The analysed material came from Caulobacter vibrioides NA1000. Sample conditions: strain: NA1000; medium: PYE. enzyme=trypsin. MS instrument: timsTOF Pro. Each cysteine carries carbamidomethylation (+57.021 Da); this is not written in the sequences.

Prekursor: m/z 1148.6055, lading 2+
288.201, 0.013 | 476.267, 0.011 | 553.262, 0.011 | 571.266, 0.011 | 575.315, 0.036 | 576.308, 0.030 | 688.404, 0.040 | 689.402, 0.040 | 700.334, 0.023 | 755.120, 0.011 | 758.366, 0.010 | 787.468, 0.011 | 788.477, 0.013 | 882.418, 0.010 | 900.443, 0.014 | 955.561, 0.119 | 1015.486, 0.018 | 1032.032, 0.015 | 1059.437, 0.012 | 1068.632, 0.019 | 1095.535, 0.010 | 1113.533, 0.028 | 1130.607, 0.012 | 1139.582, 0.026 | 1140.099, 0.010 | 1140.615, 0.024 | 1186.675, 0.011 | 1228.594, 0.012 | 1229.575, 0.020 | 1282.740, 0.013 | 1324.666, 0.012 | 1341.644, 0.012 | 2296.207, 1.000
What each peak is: 288.201 y(2), 575.315 y(5), 688.404 y(6), 787.468 y(7), 955.561 y(9), 1068.632 y(10), 1282.740 y(12), 571.266 b(6), 1113.533 b(11), 1228.594 b(12), 1341.644 b(13), 553.262 b(6)-H2O, 882.418 b(9)-NH3, 1095.535 b(11)-H2O, 1139.582 precursor-H2O^2, 1140.099 precursor-NH3^2, 2296.207 precursor
Interpretation: EVDGGLQTVDVDLPAVITADLR
Conf.: probable, 90%
Modifications: none; Elemental formula: C99H166N26O36; Error: +0.3 ppm; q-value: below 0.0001; Source protein: Electron transfer flavoprotein subunit beta (CCNA_00764, A0A0H3C4K0); Observed mass: 2295.196 Da; Order taken from the database: E1-L6, Q7-D10, P14-A15, T18-D20, L21-R22